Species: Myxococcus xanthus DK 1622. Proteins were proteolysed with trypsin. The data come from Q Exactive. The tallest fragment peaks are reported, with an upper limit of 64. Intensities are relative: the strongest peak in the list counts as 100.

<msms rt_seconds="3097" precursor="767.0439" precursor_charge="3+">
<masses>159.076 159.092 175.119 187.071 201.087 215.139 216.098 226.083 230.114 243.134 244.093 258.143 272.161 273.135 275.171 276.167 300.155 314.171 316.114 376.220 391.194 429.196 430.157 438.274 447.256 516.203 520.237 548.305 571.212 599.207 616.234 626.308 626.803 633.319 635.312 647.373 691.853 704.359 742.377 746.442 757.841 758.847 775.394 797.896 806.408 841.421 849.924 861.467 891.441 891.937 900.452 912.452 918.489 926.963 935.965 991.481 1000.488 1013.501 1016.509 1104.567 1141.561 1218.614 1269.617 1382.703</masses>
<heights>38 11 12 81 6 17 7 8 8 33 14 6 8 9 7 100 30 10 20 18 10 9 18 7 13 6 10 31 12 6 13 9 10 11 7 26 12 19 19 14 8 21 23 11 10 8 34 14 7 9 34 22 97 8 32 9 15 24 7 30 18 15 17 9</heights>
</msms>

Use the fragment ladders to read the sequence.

Precursor at m/z 767.0439 and 3+, hence neutral mass 2298.110 Da.

y ladder, read from the C-terminal end, beginning with water plus a proton (19.018):
y1 175.119: +156.101 = R
y2 276.167: +101.048 = T
y3 391.194: +115.027 = D
y4 520.237: +129.043 = E
y5 633.319: +113.082 = L/I
y6 704.359: +71.040 = A
y7 775.394: +71.035 = A
y8 912.452: +137.058 = H
y9 1013.501: +101.049 = T
y10 1141.561: +128.060 = Q
y11 1269.617: +128.056 = Q
y12 1382.703: +113.086 = L/I
Whole peptide (MH+) minus the last y ion: 916.41 = an unassigned stretch

Start at 1.007 (a proton) and follow the b series from the N-terminus:
b 187.071: +186.064 = tentatively W, or A + D, or E + G, order unknown
b 300.155: +113.084 = L/I
b 429.196: +129.041 = E

Across the two ladders, b 429.196 to the complement of y 1382.703: 488.23 = an unassigned stretch

Sequence with mass gaps: <186.064>LE<488.23>LQQTHAALEDTR. Each L may be isoleucine.

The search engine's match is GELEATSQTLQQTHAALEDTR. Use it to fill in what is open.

Gap 186.064 -> GE (186.064)
Gap 488.23 -> ATSQT (488.223)
Whole peptide: calculated 2298.109 Da, measured 2298.110.

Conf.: 99%
Marked peaks:
m/z 276.167: y2
m/z 187.071: b2
m/z 159.076: a2
m/z 900.452: y16++
m/z 849.924: y15++
m/z 243.134: EL internal
m/z 935.965: y17++
m/z 300.155: b3
m/z 1013.501: y9
m/z 775.394: y7
m/z 912.452: y8
m/z 704.359: y6
m/z 742.377: y13++
m/z 1141.561: y10
m/z 1269.617: y11
m/z 215.139: TL internal
m/z 1000.488: y18++
m/z 691.853: y12++
m/z 175.119: y1
m/z 797.896: y14-NH3++
m/z 633.319: y5
m/z 626.803: y11-NH3++
m/z 314.171: LEA internal
m/z 391.194: y3
m/z 520.237: y4
m/z 806.408: y14++
m/z 891.937: y16-NH3++
m/z 429.196: b4
m/z 991.481: y18-H2O++
m/z 1382.703: y12
m/z 626.308: y11-H2O++
m/z 926.963: y17-H2O++
m/z 230.114: QT internal
m/z 272.161: a3
m/z 216.098: SQ internal
m/z 891.441: y16-H2O++
m/z 635.312: y11++
m/z 201.087: EA internal